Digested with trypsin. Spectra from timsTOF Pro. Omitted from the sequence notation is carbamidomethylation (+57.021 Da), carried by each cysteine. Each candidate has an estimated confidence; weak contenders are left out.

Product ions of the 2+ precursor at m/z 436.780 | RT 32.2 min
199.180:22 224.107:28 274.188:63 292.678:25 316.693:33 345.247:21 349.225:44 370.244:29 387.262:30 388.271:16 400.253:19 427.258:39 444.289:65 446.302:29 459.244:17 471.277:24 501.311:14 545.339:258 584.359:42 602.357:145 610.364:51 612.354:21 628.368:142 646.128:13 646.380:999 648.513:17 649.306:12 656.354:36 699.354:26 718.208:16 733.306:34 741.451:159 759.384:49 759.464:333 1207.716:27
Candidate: IITTGIVR (0.99)
Formula: C39H73N11O11
Monoisotopic mass: 871.5491 Da
Share of listed intensity explained: 74%
Backbone bonds with an ion: 6 of 7
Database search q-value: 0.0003
Order taken from the database: V7-R8
Assignments: 646.380 -> y6, 759.464 -> y7, 545.339 -> y5, 741.451 -> y7-18, 628.368 -> y6-18, 444.289 -> y4, 274.188 -> y2, 427.258 -> y4-17, 387.262 -> y3, 370.244 -> y3-17, 199.180 -> a2